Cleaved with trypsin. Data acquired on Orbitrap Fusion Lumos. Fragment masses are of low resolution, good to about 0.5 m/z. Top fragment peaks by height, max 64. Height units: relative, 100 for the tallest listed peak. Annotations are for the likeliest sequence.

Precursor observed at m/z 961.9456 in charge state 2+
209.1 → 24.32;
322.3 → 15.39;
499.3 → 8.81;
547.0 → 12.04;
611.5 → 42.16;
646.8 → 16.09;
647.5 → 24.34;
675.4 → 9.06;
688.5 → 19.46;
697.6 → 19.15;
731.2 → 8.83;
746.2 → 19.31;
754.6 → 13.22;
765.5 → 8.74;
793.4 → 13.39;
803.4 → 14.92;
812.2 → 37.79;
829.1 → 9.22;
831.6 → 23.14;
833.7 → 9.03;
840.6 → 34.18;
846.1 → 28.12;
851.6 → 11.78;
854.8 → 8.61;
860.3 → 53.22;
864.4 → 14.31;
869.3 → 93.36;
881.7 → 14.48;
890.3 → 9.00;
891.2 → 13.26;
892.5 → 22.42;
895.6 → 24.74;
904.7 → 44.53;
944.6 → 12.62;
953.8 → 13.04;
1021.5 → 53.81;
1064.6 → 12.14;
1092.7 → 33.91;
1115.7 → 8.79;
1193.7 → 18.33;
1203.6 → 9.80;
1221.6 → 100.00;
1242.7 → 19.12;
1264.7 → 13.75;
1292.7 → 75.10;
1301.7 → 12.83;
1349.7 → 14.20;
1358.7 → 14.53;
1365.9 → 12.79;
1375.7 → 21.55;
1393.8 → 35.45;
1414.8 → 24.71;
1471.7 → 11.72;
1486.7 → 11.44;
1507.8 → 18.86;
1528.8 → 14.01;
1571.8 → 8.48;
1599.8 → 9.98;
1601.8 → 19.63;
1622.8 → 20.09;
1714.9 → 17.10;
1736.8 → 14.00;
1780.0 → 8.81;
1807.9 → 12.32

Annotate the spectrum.
1601.8 -> y16, 1714.9 -> y17, 209.1 -> b2, 322.3 -> b3, 793.4 -> b7, 892.5 -> b8, 1021.5 -> b9, 1092.7 -> b10, 547.0 -> b10++, 1221.6 -> b11, 611.5 -> b11++, 1292.7 -> b12, 1393.8 -> b13, 697.6 -> b13++, 1507.8 -> b14, 754.6 -> b14++, 1622.8 -> b15, 812.2 -> b15++, 840.6 -> b16++, 1736.8 -> b17, 869.3 -> b17++, 1807.9 -> b18, 904.7 -> b18++, 647.5 -> b6-NH3, 1203.6 -> b11-H2O, 1375.7 -> b13-H2O, 765.5 -> a7, 1193.7 -> a11, 1264.7 -> a12

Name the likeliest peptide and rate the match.
AHLGEREVEAEATNDGGAP
P(correct): 0.99
Runners-up: none

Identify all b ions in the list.
b2, b3, b7, b8, b9, b10, b11, b12, b13, b14, b15, b16, b17 and b18.

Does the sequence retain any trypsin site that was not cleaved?
1 left uncut: after R6.

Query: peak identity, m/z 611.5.
The identity of the m/z 611.5 peak is b11++: the first 11 residues (AHLGEREVEAE), charge 2+.

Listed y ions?
y16 and y17.